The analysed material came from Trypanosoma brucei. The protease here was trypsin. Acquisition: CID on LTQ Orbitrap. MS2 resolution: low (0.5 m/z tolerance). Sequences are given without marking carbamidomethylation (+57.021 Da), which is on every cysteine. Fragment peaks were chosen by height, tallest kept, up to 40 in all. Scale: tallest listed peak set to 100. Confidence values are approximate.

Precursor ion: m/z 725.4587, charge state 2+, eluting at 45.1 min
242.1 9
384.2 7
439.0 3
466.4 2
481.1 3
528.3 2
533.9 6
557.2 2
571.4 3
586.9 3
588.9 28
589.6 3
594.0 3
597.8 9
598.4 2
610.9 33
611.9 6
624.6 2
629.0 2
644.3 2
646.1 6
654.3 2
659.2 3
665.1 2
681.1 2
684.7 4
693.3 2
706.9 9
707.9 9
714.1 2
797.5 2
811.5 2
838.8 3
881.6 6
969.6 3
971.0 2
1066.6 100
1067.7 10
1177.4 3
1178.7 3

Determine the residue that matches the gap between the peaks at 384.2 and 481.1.
With a residue mass of 97.1, proline (P) matches the gap of 96.9.

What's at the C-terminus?
K, lysine.

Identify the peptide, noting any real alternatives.
AALQPGDILVVLIK, 0.99

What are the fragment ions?
571.4 → y5
684.7 → y6
797.5 → y7
969.6 → y9
1066.6 → y10
533.9 → y10(2+)
597.8 → y11(2+)
384.2 → b4
481.1 → b5
242.1 → y2-18
588.9 → y11-18(2+)
1067.7 → y10 M+1

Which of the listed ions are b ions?
b4 and b5.

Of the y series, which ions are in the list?
y5, y6, y7, y9, y10 and y11.

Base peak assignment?
m/z: 1066.6 | Ion: y10 | Description: the last 10 residues (PGDILVVLIK), charge 1+